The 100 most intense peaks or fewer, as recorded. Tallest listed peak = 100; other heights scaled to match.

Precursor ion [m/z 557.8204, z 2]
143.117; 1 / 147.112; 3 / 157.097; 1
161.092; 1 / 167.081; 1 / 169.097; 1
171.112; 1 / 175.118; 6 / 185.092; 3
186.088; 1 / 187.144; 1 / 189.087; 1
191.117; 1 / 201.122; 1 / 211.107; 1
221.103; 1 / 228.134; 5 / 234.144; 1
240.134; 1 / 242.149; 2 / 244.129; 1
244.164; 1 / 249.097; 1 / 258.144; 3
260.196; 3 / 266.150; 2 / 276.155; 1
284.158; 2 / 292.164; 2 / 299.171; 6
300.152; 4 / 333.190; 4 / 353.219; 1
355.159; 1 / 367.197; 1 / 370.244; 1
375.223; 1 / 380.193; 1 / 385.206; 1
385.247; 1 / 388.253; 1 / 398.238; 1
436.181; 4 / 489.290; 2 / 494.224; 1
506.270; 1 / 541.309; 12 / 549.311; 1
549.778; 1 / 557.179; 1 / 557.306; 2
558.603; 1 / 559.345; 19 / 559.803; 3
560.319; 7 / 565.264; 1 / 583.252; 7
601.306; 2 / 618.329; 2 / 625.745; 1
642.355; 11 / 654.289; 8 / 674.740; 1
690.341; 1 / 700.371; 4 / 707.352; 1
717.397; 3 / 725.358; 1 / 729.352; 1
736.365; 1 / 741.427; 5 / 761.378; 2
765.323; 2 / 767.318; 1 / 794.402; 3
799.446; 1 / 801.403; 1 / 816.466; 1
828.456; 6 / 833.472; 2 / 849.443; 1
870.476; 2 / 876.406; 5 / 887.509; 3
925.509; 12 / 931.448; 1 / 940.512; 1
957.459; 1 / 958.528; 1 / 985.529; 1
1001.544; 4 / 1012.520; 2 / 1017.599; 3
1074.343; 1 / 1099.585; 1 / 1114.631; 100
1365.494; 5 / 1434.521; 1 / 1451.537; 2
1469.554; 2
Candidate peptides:
  INAVVETGRR (strong, 90%)
Mods: none
Formula: C46H83N17O15
Calculated monoisotopic mass: 1113.6255 Da
Share of listed intensity explained: 43%
Bonds covered: 7 of 9
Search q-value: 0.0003
Protein match: Spectrin beta chain, non-erythrocytic 1 (SPTBN1, Q01082)
Taxon: Homo sapiens
Neutral mass: 1113.626 Da
Order taken from the database: T7-R9
Marked peaks: 175.118 (y1) | 211.107 (b2-NH3) | 228.134 (b2) | 299.171 (b3) | 370.244 (a4) | 398.238 (b4) | 489.290 (y4) | 549.311 (precursor-NH3++) | 601.306 (y5-NH3) | 618.329 (y5) | 700.371 (y6-NH3) | 717.397 (y6) | 799.446 (y7-NH3) | 816.466 (y7) | 870.476 (y8-NH3) | 887.509 (y8) | 940.512 (b9) | 1001.544 (y9) | 1114.631 (precursor)

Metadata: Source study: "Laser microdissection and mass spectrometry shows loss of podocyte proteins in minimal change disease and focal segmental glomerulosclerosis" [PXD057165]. The sample originates from Homo sapiens. Experimental condition: material: kidney glomeruli (laser-microdissected, FFPE biopsy); clinical group: membranous nephropathy. Digestion of the proteins employed trypsin. Data were collected on Q Exactive.